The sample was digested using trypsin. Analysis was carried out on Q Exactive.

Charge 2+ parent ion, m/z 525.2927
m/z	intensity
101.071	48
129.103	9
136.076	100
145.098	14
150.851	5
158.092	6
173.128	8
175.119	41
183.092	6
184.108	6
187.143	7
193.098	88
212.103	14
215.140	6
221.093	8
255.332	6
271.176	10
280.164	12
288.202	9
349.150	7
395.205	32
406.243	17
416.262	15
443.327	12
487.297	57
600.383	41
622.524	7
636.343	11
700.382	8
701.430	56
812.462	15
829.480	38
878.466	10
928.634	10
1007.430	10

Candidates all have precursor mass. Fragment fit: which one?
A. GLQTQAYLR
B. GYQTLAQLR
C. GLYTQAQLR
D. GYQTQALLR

B, sequence GYQTLAQLR. For the b and y ions, the match counts are 2 for A, 9 for B, 4 for C and 7 for D.

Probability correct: 99%
Matched peaks: 101.07 imm Q, 136.08 imm Y, 158.09 y1-NH3, 175.12 y1, 187.14 internal TL-CO, 193.10 a2, 215.14 internal TL, 221.09 b2, 271.18 y2-NH3, 288.20 y2, 349.15 b3, 406.24 y7-H2O^2, 416.26 y3, 487.30 y4, 600.38 y5, 701.43 y6, 812.46 y7-NH3, 829.48 y7